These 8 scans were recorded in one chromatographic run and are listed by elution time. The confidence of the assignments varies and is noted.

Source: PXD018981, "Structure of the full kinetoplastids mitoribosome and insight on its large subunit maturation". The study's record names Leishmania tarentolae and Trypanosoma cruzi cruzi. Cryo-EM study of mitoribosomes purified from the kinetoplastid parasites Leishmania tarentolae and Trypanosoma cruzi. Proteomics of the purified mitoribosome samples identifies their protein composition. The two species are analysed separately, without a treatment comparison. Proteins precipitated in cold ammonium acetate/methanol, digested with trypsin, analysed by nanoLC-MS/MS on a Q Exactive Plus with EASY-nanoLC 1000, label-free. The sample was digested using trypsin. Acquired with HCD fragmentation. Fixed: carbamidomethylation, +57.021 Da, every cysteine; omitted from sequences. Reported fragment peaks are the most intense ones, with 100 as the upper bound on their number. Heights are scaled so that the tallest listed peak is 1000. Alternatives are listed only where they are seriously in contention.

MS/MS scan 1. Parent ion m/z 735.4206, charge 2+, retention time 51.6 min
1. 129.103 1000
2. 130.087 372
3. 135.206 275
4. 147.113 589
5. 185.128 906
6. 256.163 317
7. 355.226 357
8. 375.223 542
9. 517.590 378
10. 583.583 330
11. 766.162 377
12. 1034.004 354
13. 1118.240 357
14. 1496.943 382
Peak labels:
- y1 +K, 147.113
- y3 +VE, 375.223
- b2 +IA, 185.128
- b3 +A, 256.163
- y1-H2O, 129.103
- y1-NH3, 130.087
Suggested sequence: IAANAGKEGAVIVEK
How sure: likely, 75%

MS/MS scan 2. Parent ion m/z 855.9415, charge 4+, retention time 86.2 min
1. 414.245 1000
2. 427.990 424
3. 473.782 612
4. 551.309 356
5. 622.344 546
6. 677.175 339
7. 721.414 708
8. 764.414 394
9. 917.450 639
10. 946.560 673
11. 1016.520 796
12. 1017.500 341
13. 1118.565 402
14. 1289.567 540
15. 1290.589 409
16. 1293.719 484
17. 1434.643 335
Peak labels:
- y4, 414.245
- y5 +H, 551.309
- y6 +A, 622.344
- y7 +V, 721.414
- y9 +PK, 946.560
- y9 2+, 473.782
- y14-NH3 2+, 764.414
Suggested sequence: VAPPPPPMTAQVPEETYATRPEDPKVAHPAAR
How sure: toss-up, 60%

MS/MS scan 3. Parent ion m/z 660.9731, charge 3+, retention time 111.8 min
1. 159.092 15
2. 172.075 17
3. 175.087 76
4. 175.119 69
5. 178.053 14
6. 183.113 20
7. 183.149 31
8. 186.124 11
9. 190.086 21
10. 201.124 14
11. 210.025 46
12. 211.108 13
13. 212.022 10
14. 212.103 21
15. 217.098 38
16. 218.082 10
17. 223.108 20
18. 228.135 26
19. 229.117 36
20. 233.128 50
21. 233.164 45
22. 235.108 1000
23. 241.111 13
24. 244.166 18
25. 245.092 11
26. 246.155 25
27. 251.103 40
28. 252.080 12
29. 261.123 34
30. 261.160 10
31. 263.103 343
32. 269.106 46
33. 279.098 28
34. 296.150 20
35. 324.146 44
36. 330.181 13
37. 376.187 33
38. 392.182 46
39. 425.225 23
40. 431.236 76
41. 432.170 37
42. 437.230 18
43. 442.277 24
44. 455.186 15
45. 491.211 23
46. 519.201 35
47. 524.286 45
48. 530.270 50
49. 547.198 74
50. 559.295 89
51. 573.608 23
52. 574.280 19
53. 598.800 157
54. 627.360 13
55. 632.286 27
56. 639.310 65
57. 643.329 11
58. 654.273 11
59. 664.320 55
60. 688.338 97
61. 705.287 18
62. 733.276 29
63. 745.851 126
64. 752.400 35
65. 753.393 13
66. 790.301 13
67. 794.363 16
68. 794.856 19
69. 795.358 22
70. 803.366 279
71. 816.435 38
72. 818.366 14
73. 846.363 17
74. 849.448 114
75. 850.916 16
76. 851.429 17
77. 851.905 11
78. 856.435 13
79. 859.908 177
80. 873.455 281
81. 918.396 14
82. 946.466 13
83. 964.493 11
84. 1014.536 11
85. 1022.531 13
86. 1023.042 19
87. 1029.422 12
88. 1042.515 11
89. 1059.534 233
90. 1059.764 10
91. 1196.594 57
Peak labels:
- y1 +R, 175.119
- y2 +A, 246.155
- y4 +GQ, 431.236
- y5 +Q, 559.295
- y6 +E, 688.338
- y7 +K, 816.435
- y8 +G, 873.455
- y8 2+, 437.230
- y9 +W, 1059.534
- y9 2+, 530.270
- y10 +H, 1196.594
- y10 2+, 598.800
- y11 2+ +M, 664.320
- y12 2+ +Y, 745.851
- y13 2+ +D, 803.366
- y14 2+ +I, 859.908
- y14 3+, 573.608
- b2 +DF, 263.103
- b3 +I, 376.187
- b4 +D, 491.211
- b5 +Y, 654.273
- y8-NH3, 856.435
- y9-NH3, 1042.515
- y13-H2O 2+, 794.363
- y13-NH3 2+, 794.856
- b2-H2O, 245.092
- a2, 235.108
- internal-GK, 186.124
- internal-ID-CO, 201.124
- internal-ID, 229.117
- internal-FI-CO, 233.164
- internal-MH-CO, 241.111
- internal-DY-CO, 251.103
- internal-FI, 261.160
- internal-MH, 269.106
- internal-DY, 279.098
- internal-HW-CO, 296.150
- internal-HW, 324.146
- internal-IDY, 392.182
- internal-YMH, 432.170
- internal-MHW, 455.186
- internal-DYMH, 547.198
- W immonium, 159.092
- y13-NH3 2+ 13C, 795.358
Suggested sequence: DFIDYMHWGKEQGQAR
How sure: near certain, 99%
Elemental formula: C88H125N25O26S | Theoretical neutral mass: 1979.8948 Da

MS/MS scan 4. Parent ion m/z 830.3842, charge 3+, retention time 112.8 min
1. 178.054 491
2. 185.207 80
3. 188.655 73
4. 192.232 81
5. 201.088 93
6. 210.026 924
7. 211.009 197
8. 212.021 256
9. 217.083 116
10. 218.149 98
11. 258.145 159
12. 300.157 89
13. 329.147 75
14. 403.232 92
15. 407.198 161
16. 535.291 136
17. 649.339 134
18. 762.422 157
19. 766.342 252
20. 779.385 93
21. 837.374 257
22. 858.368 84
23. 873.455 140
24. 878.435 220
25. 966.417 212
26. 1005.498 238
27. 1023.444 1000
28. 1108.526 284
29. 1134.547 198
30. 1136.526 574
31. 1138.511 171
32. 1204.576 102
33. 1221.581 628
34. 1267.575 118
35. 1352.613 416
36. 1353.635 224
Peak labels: none
Suggested sequence: unidentified

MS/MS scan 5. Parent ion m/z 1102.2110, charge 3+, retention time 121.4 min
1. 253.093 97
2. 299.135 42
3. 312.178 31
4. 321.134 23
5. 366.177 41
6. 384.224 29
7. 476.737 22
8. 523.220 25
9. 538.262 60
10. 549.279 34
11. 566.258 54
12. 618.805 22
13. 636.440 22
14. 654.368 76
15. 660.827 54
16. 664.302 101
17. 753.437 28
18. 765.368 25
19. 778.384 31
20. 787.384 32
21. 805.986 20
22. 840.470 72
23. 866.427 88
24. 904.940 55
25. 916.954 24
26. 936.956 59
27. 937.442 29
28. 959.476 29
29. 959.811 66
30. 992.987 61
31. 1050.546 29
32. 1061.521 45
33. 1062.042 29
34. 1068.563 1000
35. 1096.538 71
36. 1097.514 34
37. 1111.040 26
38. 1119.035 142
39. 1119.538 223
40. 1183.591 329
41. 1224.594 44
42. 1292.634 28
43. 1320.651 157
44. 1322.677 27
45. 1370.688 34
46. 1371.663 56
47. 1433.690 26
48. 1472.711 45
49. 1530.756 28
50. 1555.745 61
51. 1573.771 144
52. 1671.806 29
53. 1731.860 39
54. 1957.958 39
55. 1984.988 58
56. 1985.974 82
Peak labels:
- y2 +HR, 312.178
- y6, 654.368
- y7 +V, 753.437
- y8 +S, 840.470
- y10 +PM, 1068.563
- y11 +D, 1183.591
- y12 +H, 1320.651
- y12 2+, 660.827
- y16, 1731.860
- y16 2+, 866.427
- y17 2+ +T, 916.954
- b5, 566.258
- b10, 1224.594
- b11 +F, 1371.663
- b12 +T, 1472.711
- b13 +T, 1573.771
- b13 2+, 787.384
- b17, 1984.988
- b17 2+, 992.987
- b19 2+ +HD, 1119.035
- y10-H2O, 1050.546
- y14-NH3, 1530.756
- b13-H2O, 1555.745
- b13-H2O 2+, 778.384
- a5, 538.262
- precursor-NH3 3+, 1096.538
- internal-DH, 253.093
- internal-PSN, 299.135
- internal-LHD, 366.177
- internal-PSNLH, 549.279
- internal-PSNLHD, 664.302
- b19 2+ 13C, 1119.538
Suggested sequence: ALEDHPLREYFTTPSNLHDPMSVATGLHR
How sure: very likely, 90%
Elemental formula: C145H222N42O45S | Theoretical neutral mass: 3303.6095 Da

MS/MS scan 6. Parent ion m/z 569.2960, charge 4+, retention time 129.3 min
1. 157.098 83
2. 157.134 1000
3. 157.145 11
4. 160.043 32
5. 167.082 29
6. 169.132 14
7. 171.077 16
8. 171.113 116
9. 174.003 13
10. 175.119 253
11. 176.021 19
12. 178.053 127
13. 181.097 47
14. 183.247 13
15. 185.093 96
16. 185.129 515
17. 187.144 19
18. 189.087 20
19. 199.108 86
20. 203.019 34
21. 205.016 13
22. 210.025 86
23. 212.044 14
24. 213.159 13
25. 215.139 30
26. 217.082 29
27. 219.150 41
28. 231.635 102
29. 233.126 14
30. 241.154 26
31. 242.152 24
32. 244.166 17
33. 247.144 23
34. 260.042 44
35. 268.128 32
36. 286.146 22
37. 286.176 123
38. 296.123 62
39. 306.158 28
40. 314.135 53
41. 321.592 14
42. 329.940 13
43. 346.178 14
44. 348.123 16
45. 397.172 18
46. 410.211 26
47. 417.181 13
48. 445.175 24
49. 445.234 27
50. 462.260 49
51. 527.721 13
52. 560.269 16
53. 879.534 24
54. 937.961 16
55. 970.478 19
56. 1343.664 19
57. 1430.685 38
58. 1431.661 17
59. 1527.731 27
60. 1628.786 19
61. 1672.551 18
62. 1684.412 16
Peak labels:
- y1 +R, 175.119
- y3 +MR, 462.260
- y3 2+, 231.635
- y6 2+ +LED, 410.211
- b2 +AI, 185.129
- b3 +T, 286.176
- y3-NH3, 445.234
- y15-NH3 2+, 937.961
- a2, 157.134
- internal-PS-CO, 157.098
- internal-PS-H2O, 167.082
- internal-TP-CO, 171.113
- internal-TP-H2O, 181.097
- internal-PS, 185.093
- internal-IT-CO, 187.144
- internal-SE-CO, 189.087
- internal-TP, 199.108
- internal-LV, 213.159
- internal-IT, 215.139
- internal-SE, 217.082
- internal-PSE-H2O, 296.123
- internal-PSE, 314.135
- internal-SEM, 348.123
- internal-PSEM, 445.175
Suggested sequence: AITPSEMLVVREELEDMRR
How sure: toss-up, 55%

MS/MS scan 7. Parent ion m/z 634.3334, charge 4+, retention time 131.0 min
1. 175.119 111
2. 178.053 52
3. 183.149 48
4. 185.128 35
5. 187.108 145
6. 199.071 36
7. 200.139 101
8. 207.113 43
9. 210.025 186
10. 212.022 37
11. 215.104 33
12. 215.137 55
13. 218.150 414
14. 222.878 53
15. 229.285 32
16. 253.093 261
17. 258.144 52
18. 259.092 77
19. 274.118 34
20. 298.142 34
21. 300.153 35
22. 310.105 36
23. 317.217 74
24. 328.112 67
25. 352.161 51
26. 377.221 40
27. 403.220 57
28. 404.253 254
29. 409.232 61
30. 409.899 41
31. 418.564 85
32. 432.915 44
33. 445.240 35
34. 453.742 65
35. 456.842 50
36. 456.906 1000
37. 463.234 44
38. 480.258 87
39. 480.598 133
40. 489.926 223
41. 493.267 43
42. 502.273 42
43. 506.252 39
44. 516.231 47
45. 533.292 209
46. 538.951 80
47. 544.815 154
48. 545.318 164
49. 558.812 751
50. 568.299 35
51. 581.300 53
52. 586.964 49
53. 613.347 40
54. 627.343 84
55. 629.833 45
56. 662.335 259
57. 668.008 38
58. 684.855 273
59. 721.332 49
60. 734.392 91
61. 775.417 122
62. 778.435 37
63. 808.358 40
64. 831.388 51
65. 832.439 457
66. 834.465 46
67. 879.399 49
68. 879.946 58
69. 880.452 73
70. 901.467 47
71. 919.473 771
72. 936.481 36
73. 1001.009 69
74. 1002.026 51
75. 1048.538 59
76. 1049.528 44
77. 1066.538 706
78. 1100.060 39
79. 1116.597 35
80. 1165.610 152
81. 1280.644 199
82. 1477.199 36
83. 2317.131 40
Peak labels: none
Suggested sequence: not identified

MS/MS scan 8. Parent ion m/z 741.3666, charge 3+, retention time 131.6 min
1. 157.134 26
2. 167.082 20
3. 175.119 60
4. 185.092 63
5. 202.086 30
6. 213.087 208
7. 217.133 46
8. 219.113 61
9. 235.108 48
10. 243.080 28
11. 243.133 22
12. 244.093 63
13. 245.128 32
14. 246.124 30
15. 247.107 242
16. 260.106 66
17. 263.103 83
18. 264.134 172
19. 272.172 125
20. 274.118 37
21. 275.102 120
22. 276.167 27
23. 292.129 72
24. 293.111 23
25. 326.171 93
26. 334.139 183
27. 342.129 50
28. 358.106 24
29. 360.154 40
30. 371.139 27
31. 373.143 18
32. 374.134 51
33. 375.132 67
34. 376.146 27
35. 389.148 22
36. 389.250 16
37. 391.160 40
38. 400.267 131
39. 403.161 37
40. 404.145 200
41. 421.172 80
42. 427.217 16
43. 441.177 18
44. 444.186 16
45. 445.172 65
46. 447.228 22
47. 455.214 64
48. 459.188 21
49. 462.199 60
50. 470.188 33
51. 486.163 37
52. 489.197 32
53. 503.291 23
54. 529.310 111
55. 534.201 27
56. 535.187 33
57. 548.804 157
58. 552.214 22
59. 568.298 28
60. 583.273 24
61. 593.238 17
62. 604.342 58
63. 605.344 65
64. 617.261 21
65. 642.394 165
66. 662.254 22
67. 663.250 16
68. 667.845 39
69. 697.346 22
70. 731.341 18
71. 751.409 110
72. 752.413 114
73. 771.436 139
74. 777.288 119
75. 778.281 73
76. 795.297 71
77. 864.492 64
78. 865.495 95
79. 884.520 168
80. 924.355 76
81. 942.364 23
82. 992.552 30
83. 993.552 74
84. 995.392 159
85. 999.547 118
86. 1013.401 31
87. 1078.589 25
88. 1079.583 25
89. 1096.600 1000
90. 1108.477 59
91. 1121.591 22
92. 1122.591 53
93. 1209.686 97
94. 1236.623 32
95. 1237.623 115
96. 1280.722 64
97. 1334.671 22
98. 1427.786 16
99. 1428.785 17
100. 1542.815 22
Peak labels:
- y1 +R, 175.119
- y2 +P, 272.172
- y3 +K, 400.267
- y4 +E, 529.310
- y5 +L, 642.394
- y6 +E, 771.436
- y7 +L, 884.520
- y8 +D, 999.547
- y9 +P, 1096.600
- y9 2+, 548.804
- y10 +L, 1209.686
- y10 2+, 605.344
- y11 +A, 1280.722
- y12 +F, 1427.786
- y13 +D, 1542.815
- b2 +QY, 292.129
- b3 +E, 421.172
- b4 +M, 552.214
- b6 +QD, 795.297
- b7 +F, 942.364
- b8 +A, 1013.401
- y9-H2O, 1078.589
- y9-NH3, 1079.583
- b2-H2O, 274.118
- b2-NH3, 275.102
- b3-H2O, 403.161
- b3-NH3, 404.145
- b4-H2O, 534.201
- b4-NH3, 535.187
- b5-H2O, 662.254
- b5-NH3, 663.250
- b6-H2O, 777.288
- b7-H2O, 924.355
- b8-H2O, 995.392
- b9-H2O, 1108.477
- a2, 264.134
- internal-PD-CO, 185.092
- internal-PD, 213.087
- internal-FA, 219.113
- internal-DF-CO, 235.108
- internal-LE, 243.133
- internal-QD, 244.093
- internal-MQ, 260.106
- internal-DF, 263.103
- internal-YE, 293.111
- internal-LPD, 326.171
- internal-DFA, 334.139
- internal-EMQ-H2O, 371.139
- internal-MQD, 375.132
- internal-EMQ, 389.148
- internal-QDF, 391.160
- internal-DFAL, 447.228
- internal-PDLE, 455.214
- internal-QDFA, 462.199
- internal-PDLEL, 568.298
- y12 13C, 1428.785
Suggested sequence: QYEMQDFALPDLELEKPR
How sure: near certain, 99%
Elemental formula: C99H152N24O32S | Theoretical neutral mass: 2221.0725 Da
Likely interfering peptide: FPDEQLFTNLTR (2+, m/z 740.88): b2 245.128, y2 276.167, b3 360.154, y3 389.250, b4 489.197, y4 503.291, y5 604.342, b5 617.261, y6 751.409, y7 864.492, y8 992.552, y9 1121.591, y10 1236.623